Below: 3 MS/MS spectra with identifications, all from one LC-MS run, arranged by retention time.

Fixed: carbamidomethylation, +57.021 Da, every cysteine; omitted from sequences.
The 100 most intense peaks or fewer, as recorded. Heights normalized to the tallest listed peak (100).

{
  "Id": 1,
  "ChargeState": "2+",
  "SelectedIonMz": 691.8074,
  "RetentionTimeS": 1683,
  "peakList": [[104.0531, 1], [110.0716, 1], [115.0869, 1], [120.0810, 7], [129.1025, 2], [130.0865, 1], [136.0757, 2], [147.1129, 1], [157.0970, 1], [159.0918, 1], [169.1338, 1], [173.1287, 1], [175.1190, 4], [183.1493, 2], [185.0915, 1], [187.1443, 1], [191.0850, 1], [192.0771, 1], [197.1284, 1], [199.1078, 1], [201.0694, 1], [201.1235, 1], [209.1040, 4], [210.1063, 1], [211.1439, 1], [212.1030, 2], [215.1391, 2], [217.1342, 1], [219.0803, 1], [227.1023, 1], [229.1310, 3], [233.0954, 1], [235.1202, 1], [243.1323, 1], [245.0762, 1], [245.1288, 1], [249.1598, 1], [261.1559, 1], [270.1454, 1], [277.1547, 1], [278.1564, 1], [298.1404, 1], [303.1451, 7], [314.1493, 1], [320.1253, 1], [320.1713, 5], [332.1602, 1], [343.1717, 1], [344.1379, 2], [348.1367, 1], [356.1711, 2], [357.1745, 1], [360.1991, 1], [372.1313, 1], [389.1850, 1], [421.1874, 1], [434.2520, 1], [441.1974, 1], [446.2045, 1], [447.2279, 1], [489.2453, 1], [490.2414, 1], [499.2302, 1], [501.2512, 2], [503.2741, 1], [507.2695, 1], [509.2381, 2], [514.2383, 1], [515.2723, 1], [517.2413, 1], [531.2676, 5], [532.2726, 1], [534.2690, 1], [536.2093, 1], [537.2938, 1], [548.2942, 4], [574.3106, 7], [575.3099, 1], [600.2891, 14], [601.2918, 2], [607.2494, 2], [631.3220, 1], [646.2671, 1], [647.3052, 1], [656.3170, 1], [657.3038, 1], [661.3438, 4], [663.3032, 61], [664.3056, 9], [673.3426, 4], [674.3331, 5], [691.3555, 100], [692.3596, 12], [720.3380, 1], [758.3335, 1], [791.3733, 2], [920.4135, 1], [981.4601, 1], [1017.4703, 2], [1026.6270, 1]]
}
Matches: {"MSFPEAIADCNK": "fairly high"}
Termini: one end was not made by the enzyme
Interpreted peaks: y1+ +K (147.1129), y2+ +N (261.1559), y3+ +C (421.1874), y4+ +D (536.2093), y5+ +A (607.2494), y6+ +I (720.3380), y7+ +A (791.3733), y8+ +E (920.4135), y9+ +P (1017.4703), y9++ (509.2381), b2+ +MS (219.0803), y1-H2O+ (129.1025), y1-NH3+ (130.0865), b2-H2O+ (201.0694), b3-H2O+ (348.1367), a2+ (191.0850), immonium M (104.0531), immonium F (120.0810)

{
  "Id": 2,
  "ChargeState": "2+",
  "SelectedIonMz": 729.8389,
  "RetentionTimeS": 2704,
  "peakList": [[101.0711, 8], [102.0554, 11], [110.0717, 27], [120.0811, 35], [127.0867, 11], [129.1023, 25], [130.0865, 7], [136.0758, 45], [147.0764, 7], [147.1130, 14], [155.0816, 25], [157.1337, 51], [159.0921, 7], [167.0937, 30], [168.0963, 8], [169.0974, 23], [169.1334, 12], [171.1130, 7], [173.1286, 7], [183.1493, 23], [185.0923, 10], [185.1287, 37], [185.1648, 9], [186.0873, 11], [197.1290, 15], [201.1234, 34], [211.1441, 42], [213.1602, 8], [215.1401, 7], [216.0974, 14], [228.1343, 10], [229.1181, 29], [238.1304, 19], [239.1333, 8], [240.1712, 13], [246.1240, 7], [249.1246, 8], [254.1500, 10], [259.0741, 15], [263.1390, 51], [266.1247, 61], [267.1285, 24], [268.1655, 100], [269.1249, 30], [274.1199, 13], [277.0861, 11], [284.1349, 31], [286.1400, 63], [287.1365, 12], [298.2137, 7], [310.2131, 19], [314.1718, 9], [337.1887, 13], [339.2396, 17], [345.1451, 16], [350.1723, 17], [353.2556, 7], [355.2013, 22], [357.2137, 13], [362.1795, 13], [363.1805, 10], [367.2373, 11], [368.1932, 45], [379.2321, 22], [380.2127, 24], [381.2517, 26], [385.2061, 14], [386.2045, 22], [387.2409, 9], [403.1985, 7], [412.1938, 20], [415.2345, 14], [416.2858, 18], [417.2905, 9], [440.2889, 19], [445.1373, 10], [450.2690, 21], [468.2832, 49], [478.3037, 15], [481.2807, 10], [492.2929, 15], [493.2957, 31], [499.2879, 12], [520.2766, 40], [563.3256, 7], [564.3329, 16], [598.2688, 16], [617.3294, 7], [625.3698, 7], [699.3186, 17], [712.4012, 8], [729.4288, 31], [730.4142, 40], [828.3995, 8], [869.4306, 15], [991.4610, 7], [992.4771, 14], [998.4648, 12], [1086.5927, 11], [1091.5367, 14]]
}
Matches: {"AIEM[+15.9949]EGLTWGAHQ": "fairly high"}
Termini: one end was not made by the enzyme
Interpreted peaks: y1+ +Q (147.0764), y2+ +H (284.1349), y4+ +GA (412.1938), y5+ +W (598.2688), y6+ +T (699.3186), y8+ +GL (869.4306), y9+ +E (998.4648), b2+ +AI (185.1287), b3+ +E (314.1718), y2-H2O+ (266.1247), a2+ (157.1337), immonium Q (101.0711), immonium E (102.0554), immonium H (110.0717), immonium W (159.0921), y2-H2O+ 13C (267.1285)

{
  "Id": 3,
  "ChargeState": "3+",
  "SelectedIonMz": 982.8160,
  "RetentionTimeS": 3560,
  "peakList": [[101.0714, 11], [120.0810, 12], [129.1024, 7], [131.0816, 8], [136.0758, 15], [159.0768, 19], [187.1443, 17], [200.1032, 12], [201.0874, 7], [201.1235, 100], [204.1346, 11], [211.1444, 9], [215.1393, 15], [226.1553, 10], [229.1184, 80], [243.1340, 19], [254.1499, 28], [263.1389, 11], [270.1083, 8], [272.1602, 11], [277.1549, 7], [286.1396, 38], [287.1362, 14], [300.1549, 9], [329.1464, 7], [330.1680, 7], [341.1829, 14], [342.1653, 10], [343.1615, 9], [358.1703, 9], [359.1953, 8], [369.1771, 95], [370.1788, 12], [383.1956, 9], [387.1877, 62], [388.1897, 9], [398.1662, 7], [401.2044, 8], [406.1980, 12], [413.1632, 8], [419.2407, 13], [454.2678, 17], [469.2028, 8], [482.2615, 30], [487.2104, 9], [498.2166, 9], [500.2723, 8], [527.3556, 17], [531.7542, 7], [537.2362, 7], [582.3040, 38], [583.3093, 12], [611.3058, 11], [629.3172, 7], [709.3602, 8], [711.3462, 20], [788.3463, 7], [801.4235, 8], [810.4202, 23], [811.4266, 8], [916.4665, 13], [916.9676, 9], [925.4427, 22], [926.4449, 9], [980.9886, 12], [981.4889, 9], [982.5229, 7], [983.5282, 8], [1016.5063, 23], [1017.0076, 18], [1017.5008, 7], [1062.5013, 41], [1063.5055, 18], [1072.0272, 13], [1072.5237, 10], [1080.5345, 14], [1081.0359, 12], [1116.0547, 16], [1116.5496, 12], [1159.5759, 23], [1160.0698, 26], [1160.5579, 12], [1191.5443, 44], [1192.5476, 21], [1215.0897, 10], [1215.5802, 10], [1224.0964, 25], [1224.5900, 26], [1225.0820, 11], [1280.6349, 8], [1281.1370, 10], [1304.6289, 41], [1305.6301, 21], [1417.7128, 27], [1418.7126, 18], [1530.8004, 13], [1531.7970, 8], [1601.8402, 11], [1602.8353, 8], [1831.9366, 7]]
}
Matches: {"DLGTIESAQAETEALLLEHDVEYRPF": "high"}
Termini: one end was not made by the enzyme
Interpreted peaks: y2+ +PF (263.1389), y3+ +R (419.2407), y4+ +Y (582.3040), y5+ +E (711.3462), y6+ +V (810.4202), y7+ +D (925.4427), y8+ +H (1062.5013), y8++ (531.7542), y9+ +E (1191.5443), y10+ +L (1304.6289), y11+ +L (1417.7128), y11++ (709.3602), y12+ +L (1530.8004), y13+ +A (1601.8402), y13++ (801.4235), y15+ +TE (1831.9366), y15++ (916.4665), y16++ +E (980.9886), y17++ +A (1016.5063), y18++ +Q (1080.5345), y19++ +A (1116.0547), y20++ +S (1159.5759), y21++ +E (1224.0964), y22++ +I (1280.6349), b2+ +DL (229.1184), b3+ +G (286.1396), b4+ +T (387.1877), b5+ +I (500.2723), b6+ +E (629.3172), y18-NH3++ (1072.0272), y21-H2O++ (1215.0897), b4-H2O+ (369.1771), b5-H2O+ (482.2615), b6-H2O+ (611.3058), a2+ (201.1235), a4+ (359.1953), internal GT-CO (131.0816), internal GT (159.0768), internal TI-CO (187.1443), internal AQ (200.1032), internal AE (201.0874), internal TI (215.1393), internal IE (243.1340), internal LGT-H2O (254.1499), internal LGT (272.1602), internal SAQ (287.1362), internal QAE (329.1464), internal IES (330.1680), internal SAQA (358.1703), internal GTIE (401.2044), immonium Q (101.0714), immonium F (120.0810), immonium Y (136.0758), b4-H2O+ 13C (370.1788), b4+ 13C (388.1897), y4+ 13C (583.3093), y6+ 13C (811.4266), y15++ 13C (916.9676), y7+ 13C (926.4449), y16++ 13C (981.4889), y17++ 13C (1017.0076), y17++ 13C2 (1017.5008), y8+ 13C (1063.5055), y18-NH3++ 13C (1072.5237), y18++ 13C (1081.0359), y19++ 13C (1116.5496), y20++ 13C (1160.0698), y9+ 13C (1192.5476), y21++ 13C (1224.5900), y21++ 13C2 (1225.0820), y22++ 13C (1281.1370), y10+ 13C (1305.6301), y11+ 13C (1418.7126), y12+ 13C (1531.7970), y13+ 13C (1602.8353)

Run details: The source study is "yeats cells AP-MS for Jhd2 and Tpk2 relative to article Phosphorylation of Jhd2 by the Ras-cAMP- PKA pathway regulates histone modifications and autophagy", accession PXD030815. Organism(s): Saccharomyces cerevisiae. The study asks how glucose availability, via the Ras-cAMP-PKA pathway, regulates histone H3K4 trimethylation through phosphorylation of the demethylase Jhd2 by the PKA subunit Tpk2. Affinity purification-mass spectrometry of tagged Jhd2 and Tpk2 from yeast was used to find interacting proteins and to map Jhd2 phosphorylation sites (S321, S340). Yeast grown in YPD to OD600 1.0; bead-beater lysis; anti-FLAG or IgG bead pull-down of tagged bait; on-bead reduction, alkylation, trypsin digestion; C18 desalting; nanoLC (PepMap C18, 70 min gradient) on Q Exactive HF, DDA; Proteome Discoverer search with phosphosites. Experimental condition: material: affinity-purified protein complexes from cell lysate; medium: YPD rich medium; time: grown to OD600 1.0; extract: anti-FLAG or IgG bead affinity purification, on-bead trypsin digest. Enzyme used for proteolysis: trypsin. Fragment spectra were generated by HCD and measured on Q Exactive HF.